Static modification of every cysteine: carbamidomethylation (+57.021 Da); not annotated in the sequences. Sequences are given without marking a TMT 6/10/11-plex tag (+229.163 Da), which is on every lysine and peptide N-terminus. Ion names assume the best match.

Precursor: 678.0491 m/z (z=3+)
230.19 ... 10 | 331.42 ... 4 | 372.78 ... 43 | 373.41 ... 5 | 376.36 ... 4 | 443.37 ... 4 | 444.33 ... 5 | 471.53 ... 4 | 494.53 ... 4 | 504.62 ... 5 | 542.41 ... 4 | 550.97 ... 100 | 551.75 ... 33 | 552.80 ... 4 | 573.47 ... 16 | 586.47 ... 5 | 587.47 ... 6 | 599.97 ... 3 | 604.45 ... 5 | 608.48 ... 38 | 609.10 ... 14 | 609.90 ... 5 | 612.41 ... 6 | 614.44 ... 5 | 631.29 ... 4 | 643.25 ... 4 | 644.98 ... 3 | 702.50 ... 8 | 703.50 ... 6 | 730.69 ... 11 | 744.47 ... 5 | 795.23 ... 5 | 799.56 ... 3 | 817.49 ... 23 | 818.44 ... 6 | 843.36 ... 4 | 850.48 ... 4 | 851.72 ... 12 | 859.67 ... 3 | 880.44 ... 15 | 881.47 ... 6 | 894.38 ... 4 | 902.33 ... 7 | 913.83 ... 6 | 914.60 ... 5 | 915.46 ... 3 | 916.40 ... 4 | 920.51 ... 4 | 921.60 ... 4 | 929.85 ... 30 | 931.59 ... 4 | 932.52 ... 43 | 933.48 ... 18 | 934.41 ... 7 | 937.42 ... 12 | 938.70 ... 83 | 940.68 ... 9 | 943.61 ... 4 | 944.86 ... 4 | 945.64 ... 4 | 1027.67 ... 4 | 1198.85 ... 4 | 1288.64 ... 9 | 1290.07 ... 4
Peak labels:
ion	m/z
y4^2	372.78
y5 +D	859.67
y6^2 +Q	494.53
y7^2 +L	550.97
y8^2 +D	608.48
y10^2 +ED	730.69
y11^2 +E	795.23
y12^2 +L	851.72
b1 +T	331.42
b2 +L	444.33
b3 +E	573.47
b4 +E	702.50
b5 +D	817.49
b6 +D	932.52
b8^2 +LQ	587.47
b9 +D	1288.64
b9^2	644.98
b11^2 +LK	880.44
b12^2 +V	929.85
y3-17	614.44
b5-18	799.56
b5 iso1	818.44
b6 iso1	933.48
Match: TLEEDDLQDLKVR (99%)
PTMs: only the fixed ones
Formula: C82[13C]8H152N20[15N]2O30
Bonds covered: 11 of 12
Precursor neutral mass: 2031.125 Da
Stretches of unproven order: L10-K11

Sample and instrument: The origin of the sample is Pelagomonas calceolata. Sample details: strain: CCMP1756; material: cells; medium: Aquil synthetic seawater; mixed conditions: iron replete, deplete and resupply at high and low light, day and night, plus pooled reference; fraction: 4. The digesting enzyme was trypsin. These are CID spectra acquired on LTQ Orbitrap Velos. Fragment tolerance: 0.5 m/z.